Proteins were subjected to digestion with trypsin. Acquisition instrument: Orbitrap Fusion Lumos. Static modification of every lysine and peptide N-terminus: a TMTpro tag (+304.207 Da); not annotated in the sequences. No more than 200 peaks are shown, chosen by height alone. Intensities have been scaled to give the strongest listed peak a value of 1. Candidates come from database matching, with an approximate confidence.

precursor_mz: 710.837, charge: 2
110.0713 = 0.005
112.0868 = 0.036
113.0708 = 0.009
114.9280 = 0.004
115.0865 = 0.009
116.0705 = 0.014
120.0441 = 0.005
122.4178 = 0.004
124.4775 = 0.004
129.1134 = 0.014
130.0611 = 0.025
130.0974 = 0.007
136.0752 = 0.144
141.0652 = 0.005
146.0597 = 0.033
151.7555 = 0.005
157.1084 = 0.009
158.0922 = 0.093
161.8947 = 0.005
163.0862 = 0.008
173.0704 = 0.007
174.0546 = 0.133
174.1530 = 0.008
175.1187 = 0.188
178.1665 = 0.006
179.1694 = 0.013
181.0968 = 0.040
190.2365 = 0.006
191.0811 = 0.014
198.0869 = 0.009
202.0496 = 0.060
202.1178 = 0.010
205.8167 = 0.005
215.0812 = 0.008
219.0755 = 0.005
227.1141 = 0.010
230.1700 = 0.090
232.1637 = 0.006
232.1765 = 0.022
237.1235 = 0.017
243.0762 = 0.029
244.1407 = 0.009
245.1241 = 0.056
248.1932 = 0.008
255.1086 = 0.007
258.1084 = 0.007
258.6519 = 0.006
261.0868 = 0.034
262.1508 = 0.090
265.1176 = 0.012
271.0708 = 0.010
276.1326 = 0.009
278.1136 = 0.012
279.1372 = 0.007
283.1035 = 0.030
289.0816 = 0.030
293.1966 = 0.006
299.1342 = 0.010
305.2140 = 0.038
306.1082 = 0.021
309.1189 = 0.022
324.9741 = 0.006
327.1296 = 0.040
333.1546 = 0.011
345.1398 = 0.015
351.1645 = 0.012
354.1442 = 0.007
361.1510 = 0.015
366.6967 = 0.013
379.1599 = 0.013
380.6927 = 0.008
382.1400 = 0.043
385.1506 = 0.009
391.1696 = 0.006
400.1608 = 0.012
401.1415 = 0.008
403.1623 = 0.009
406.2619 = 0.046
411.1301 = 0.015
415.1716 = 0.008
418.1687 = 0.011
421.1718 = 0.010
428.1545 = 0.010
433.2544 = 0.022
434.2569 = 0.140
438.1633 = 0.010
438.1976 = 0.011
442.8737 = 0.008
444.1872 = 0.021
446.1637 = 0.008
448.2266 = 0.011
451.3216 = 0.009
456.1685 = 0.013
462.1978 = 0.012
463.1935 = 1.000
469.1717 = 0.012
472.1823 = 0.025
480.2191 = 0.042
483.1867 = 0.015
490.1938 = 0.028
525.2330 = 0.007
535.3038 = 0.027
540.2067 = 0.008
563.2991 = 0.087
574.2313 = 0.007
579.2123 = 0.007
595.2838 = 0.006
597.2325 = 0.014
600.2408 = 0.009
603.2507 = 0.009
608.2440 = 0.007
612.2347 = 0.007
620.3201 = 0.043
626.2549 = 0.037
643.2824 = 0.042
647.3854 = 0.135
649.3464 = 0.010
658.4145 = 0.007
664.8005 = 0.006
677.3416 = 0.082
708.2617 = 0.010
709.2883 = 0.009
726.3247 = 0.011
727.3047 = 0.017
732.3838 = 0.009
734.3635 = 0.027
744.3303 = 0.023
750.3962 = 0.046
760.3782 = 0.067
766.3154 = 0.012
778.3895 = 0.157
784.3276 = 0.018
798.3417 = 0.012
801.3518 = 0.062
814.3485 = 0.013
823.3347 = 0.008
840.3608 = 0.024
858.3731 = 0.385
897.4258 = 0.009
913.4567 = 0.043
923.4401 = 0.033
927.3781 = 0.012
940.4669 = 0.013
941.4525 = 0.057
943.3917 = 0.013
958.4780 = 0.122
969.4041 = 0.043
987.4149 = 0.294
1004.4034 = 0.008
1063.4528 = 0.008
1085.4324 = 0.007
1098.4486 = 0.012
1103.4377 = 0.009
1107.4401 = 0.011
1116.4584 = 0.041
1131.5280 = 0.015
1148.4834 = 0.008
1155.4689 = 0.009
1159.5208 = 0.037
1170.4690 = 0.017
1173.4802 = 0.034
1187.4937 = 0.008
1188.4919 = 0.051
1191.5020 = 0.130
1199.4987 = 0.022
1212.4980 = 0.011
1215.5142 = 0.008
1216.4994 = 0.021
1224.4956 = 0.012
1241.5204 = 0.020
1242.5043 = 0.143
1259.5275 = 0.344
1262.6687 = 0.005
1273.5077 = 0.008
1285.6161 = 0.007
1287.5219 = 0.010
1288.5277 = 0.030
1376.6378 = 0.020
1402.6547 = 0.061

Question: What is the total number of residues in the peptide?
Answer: The peptide has 9 residues.

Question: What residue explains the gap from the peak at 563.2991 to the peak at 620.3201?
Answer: The separation is 57.0210, consistent with glycine (G) at residue mass 57.0215.

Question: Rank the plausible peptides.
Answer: EEGGTYW(+31.99)SR, 90%

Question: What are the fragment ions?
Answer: y1 175.12, y2 262.15, y3 480.22, y4 643.28, y5 744.33, y6 801.35, y7 858.37, y8 987.41, b1 434.26, b2 563.30, b3 620.32, b4 677.34, b5 778.39, b6 941.45, b7 1159.52, y1-H2O 157.11, y1-NH3 158.09, y2-H2O 244.14, y2-NH3 245.12, y3-NH3 463.19, y4-NH3 626.25, y5-H2O 726.32, y5-NH3 727.30, y6-NH3 784.33, y7-H2O 840.36, y8-H2O 969.40, b5-H2O 760.38, b6-H2O 923.44, a1 406.26, a2 535.30, a4 649.35, a5 750.40, a6 913.46, a7 1131.53, internal TY-CO 237.12, internal TY 265.12, internal W(+31.99)S-CO 278.11, internal W(+31.99)S 306.11, internal EGGT 345.14, internal YW(+31.99)-CO 354.14, internal GGTY 379.16, internal YW(+31.99) 382.14, internal YW(+31.99)S 469.17, internal TYW(+31.99) 483.19, internal GTYW(+31.99) 540.21, imm(R-NH3) 112.09, imm(R) 129.11, imm(Y) 136.08, whole tag 305.21

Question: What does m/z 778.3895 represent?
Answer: m/z 778.3895 is identified as b5, representing the first 5 residues (EEGGT), charge 1+.

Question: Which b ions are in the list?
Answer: b1, b2, b3, b4, b5, b6 and b7.

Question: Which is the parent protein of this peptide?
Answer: Titin (Ttn, A2ASS6), residues 17428 to 17436.